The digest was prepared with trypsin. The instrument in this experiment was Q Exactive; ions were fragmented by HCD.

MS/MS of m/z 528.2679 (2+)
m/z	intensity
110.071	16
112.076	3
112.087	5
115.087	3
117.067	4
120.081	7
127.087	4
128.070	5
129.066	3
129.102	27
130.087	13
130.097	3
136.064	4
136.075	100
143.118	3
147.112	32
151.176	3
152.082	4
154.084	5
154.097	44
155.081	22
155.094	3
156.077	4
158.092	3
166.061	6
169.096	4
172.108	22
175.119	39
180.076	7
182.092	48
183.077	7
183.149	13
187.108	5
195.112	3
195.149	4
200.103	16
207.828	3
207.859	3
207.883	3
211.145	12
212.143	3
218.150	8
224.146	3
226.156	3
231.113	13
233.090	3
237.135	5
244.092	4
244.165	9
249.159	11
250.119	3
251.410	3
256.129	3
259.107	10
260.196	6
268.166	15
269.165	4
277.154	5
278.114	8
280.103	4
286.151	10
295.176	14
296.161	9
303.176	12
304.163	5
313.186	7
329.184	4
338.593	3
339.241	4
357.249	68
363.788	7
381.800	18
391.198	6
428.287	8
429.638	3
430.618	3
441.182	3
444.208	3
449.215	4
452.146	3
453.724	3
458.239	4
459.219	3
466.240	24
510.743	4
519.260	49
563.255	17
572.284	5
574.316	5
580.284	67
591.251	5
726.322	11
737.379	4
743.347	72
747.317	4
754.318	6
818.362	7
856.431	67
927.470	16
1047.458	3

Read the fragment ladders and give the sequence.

The precursor sits at m/z 528.2679 with charge 2+, so the neutral mass is 1054.521 Da.

y series, read from the C-terminus, beginning at water plus a proton (19.018):
y1 175.119: +156.101 = R
y2 303.176: +128.057 = Q
y3 466.240: +163.064 = Y
y4 580.284: +114.044 = N
y5 743.347: +163.063 = Y
y6 856.431: +113.084 = L/I
y7 927.470: +71.039 = A
The last y ion falls 128.06 short of MH+, which corresponds to Q

b series read N-terminus first; origin at a proton (1.007):
b2 200.103: +199.096 = maybe A + Q; order not shown
b3 313.186: +113.083 = L/I

Matched peptide: QALYNYQR. Calculated mass: 1054.520 Da. Telling L from I takes more than these masses.

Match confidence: secure, 99%
Marked peaks: 112.087 imm(R-NH3) | 136.075 imm(Y) | 158.092 y(1)-NH3+ | 172.108 a(2)+ | 175.119 y(1)+ | 182.092 b(2)-H2O+ | 183.077 b(2)-NH3+ | 200.103 b(2)+ | 249.159 internal LY-CO | 250.119 internal YN-CO | 277.154 internal LY | 278.114 internal YN | 286.151 y(2)-NH3+ | 295.176 b(3)-H2O+ | 296.161 b(3)-NH3+ | 303.176 y(2)+ | 313.186 b(3)+ | 391.198 internal LYN | 449.215 y(3)-NH3+ | 458.239 b(4)-H2O+ | 459.219 b(4)-NH3+ | 466.240 y(3)+ | 519.260 p-H2O++ | 563.255 y(4)-NH3+ | 572.284 b(5)-H2O+ | 580.284 y(4)+ | 726.322 y(5)-NH3+ | 743.347 y(5)+ | 856.431 y(6)+ | 927.470 y(7)+